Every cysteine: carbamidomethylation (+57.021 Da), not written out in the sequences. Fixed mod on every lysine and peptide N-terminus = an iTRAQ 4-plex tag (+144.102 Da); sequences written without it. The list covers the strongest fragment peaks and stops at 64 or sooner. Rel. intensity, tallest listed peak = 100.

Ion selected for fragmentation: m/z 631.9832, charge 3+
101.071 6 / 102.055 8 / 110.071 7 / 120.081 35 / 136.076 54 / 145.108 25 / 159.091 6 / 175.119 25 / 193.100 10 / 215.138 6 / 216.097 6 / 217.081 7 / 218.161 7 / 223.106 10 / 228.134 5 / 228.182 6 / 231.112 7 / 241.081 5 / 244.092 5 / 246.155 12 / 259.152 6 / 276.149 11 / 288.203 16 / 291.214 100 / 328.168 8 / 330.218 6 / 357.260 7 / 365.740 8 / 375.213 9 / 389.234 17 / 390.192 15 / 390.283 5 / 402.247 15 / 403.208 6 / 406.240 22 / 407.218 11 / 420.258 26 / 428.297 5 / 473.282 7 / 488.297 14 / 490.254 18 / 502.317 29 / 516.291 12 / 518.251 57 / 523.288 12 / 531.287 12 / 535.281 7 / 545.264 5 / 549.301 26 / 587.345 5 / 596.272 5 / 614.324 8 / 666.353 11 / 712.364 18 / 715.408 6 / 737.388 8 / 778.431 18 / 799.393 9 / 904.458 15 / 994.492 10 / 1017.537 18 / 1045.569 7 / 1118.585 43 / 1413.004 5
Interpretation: MLLEFTDTSYEEK [99%]
Matched intensity: 45%
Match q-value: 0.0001
From protein: Glutathione S-transferase Mu 5 (Gstm5, P48774)
Residues: 22-34
Organism: Mus musculus
Fragment annotation:
101.071 6 unknown / 102.055 8 E immonium / 110.071 7 unknown / 120.081 35 F immonium / 136.076 54 Y immonium / 145.108 25 intact tag / 159.091 6 unknown / 175.119 25 unknown / 193.100 10 unknown / 215.138 6 unknown / 216.097 6 unknown / 217.081 7 internal TD / 218.161 7 unknown / 223.106 10 unknown / 228.134 5 unknown / 228.182 6 unknown / 231.112 7 unknown / 241.081 5 unknown / 244.092 5 unknown / 246.155 12 unknown / 259.152 6 unknown / 276.149 11 b1 / 288.203 16 unknown / 291.214 100 y1 / 328.168 8 unknown / 330.218 6 unknown / 357.260 7 unknown / 365.740 8 unknown / 375.213 9 unknown / 389.234 17 b2 / 390.192 15 unknown / 390.283 5 unknown / 402.247 15 y2-H2O / 403.208 6 unknown / 406.240 22 unknown / 407.218 11 unknown / 420.258 26 y2 / 428.297 5 unknown / 473.282 7 unknown / 488.297 14 unknown / 490.254 18 unknown / 502.317 29 b3 / 516.291 12 unknown / 518.251 57 unknown / 523.288 12 unknown / 531.287 12 y3-H2O / 535.281 7 unknown / 545.264 5 unknown / 549.301 26 y3 / 587.345 5 unknown / 596.272 5 unknown / 614.324 8 unknown / 666.353 11 unknown / 712.364 18 y4 / 715.408 6 unknown / 737.388 8 unknown / 778.431 18 b5 / 799.393 9 y5 / 904.458 15 unknown / 994.492 10 b7 / 1017.537 18 unknown / 1045.569 7 unknown / 1118.585 43 unknown / 1413.004 5 unknown

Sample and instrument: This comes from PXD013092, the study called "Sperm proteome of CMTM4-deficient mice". Sample: Mus musculus. Sample details: material: sperm; itraq mix: Cmtm4 knockout and wild type. Proteolysis was carried out with trypsin. Instrument of acquisition: Q Exactive.